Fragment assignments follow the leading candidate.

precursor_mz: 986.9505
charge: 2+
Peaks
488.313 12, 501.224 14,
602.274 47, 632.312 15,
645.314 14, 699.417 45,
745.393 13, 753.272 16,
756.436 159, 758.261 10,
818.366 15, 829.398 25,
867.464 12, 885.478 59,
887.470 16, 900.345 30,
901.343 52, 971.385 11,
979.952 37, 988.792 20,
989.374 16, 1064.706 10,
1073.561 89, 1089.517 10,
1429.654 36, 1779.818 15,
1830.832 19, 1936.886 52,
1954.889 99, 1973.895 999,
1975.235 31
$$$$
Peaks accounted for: 488.313 y4; 501.224 b5; 602.274 b6; 699.417 y6; 753.272 b7; 756.436 y7; 867.464 y8-H2O; 885.478 y8; 900.345 b8; 1073.561 y10; 1830.832 y16
Peptide: AADKDTC(triox)FSTEGPNLVTR (confidence 90%)
PTMs: trioxidation on C7 | Elemental formula: C80H129N23O33S | Cleavages seen: 9 of 17 | Source protein: Albumin (Alb, P07724) | Residues: 585-602 | Protein's organism: Mus musculus | Precursor neutral mass: 1971.886 Da

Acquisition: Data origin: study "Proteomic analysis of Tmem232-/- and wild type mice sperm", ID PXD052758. The specimen is from Mus musculus. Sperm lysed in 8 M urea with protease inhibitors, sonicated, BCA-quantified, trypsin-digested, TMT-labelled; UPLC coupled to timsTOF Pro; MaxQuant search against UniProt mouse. Conditions of this sample: material: sperm from caudal epididymis; time: 8 weeks old; multiplexed genotypes: Tmem232 knockout and wild type. The proteins had been digested by trypsin. The spectra were recorded on timsTOF Pro. The software merged each recognised isotope cluster into one peak at charge 1.